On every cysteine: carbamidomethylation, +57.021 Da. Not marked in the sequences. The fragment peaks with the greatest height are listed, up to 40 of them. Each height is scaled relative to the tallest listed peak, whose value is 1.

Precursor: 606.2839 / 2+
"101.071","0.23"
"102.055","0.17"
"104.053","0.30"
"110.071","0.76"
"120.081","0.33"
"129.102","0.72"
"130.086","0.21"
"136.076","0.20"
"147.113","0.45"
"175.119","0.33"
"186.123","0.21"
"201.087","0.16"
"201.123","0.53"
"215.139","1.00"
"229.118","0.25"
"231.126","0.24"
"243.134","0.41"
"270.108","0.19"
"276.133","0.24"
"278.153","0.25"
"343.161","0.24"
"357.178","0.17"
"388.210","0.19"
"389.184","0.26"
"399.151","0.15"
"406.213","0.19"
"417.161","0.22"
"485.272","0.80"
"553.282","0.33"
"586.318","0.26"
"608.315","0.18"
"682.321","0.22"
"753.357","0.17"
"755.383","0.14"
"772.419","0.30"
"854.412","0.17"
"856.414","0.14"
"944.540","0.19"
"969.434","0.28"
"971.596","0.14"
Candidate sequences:
1. IEDTAEFQMK 0.99
Molecular formula: C52H82N12O19S | Mass error: -0.6 ppm | Intensity explained: 50% | Bond coverage: 8 of 9 | Source protein: Sulfite reductase [NADPH] subunit beta (cys-4, Q7S8U6) | Location: 1325-1334 | Measured neutral mass: 1210.553 Da | Residues the ladder does not order: I1-E2
Annotated peaks: immonium Q 101.071; immonium E 102.055; immonium M 104.053; immonium F 120.081; y1-H2O 129.102; y1-NH3 130.086; y1 147.113; a2 215.139; b2 243.134; y2 278.153; y3-NH3 389.184; y3 406.213; int(EDTA) 417.161; y4 553.282; y5 682.321; y6 753.357; y7 854.412; y8 969.434

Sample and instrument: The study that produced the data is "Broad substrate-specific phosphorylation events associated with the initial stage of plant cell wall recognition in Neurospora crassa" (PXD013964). This one is from Neurospora crassa. Experimental condition: strain: FGSC 2489; genotype: wild type; medium: Vogel's salts, pre-grown on 2% sucrose; treatment: glucomannodextrins; dose: 2 mM; time: 2 minute. Digestion was done with trypsin. Measured on Q Exactive.